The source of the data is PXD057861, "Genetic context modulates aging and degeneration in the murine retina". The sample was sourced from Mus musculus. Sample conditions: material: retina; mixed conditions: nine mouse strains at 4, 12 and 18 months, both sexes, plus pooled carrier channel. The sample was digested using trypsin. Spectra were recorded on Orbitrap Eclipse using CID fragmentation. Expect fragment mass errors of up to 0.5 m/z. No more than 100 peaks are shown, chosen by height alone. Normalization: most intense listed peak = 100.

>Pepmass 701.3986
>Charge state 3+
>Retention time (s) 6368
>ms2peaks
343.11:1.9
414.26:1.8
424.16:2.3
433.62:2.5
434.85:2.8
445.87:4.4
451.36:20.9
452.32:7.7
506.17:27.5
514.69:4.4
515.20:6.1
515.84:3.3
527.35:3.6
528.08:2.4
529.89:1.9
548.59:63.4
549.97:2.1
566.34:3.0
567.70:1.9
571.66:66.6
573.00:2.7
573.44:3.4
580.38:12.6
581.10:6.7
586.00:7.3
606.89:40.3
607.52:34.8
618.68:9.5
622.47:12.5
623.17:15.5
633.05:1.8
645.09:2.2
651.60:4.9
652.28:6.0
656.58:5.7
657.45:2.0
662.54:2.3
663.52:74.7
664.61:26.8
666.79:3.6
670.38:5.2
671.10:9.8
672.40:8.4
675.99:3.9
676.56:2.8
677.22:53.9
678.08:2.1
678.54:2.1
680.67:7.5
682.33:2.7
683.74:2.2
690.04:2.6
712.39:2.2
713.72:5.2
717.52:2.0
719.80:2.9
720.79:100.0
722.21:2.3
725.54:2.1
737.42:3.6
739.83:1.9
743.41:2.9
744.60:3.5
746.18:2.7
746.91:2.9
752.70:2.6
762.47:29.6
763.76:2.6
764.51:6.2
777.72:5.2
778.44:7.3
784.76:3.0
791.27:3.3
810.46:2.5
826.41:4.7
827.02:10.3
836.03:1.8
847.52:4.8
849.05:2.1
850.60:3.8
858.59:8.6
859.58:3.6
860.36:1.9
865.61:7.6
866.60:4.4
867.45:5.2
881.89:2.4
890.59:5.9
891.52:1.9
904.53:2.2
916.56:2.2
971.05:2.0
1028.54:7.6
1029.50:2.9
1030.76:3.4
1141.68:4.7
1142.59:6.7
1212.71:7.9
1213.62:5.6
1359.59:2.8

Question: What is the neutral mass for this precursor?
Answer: 2101.174 Da, calculated as (m/z − 1.00728) × 3.

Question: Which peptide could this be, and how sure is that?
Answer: (tmtpro)-SC(cam)VITYLAQVDPK(tmtpro) [99%]

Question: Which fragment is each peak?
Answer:
y1: 451.36
y1 isotope: 452.32
b6-H2O++ or b6-NH3++: 506.17
y2: 548.59
b7++: 571.66
b8++: 606.89
y3: 663.52
y3 isotope: 664.61
b9++: 671.10
b10++: 720.79
y4: 762.47
b4: 764.51
b5: 865.61
b5 isotope: 866.60
y5: 890.59
y5 isotope: 891.52
b6: 1028.54
b6 isotope: 1029.50
b7: 1141.68
b8: 1212.71
b8 isotope: 1213.62

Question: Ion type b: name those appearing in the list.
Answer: b4, b5, b6, b7, b8, b9 and b10.

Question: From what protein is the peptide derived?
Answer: START domain-containing protein 10 (Stard10, Q9JMD3), residues 180 to 192.

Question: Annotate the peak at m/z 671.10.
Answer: You are looking at b9++ at m/z 671.10, which corresponds to the first 9 residues (SCVITYLAQ), charge 2+.

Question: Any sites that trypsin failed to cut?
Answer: No missed sites.